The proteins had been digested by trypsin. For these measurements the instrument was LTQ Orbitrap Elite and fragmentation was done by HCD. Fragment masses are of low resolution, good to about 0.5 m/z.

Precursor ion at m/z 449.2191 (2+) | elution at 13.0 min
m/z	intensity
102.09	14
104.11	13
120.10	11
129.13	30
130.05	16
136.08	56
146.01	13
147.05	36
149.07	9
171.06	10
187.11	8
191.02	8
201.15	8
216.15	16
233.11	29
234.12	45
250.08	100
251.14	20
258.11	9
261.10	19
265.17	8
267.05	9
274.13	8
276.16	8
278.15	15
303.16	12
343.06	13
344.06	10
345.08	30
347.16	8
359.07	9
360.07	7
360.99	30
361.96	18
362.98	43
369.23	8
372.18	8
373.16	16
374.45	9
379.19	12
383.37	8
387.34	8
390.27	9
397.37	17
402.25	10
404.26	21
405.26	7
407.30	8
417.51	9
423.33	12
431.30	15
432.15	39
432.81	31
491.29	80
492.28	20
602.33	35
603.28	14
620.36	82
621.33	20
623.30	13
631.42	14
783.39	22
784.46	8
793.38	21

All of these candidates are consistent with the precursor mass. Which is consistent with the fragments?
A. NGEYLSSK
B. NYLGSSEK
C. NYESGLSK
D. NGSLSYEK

C fits best. b and y ions with a match: 3 for A, 6 for B, 9 for C and 4 for D.

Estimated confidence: 0.99
Peak annotations: {"a2": 250.08, "y6": 620.36, "y5": 491.29, "imm. Y": 136.08, "y2": 234.12, "y1": 147.05, "y1-H2O": 129.13, "y7": 783.39, "y4": 404.26, "y5 isotope": 492.28, "y6 isotope": 621.33, "b2-NH3": 261.10, "y2-H2O": 216.15, "b2": 278.15, "a3": 379.19, "b3": 407.30, "y7-H2O++": 383.37, "y4-NH3": 387.34, "y3": 347.16, "y7 isotope": 784.46, "y4 isotope": 405.26}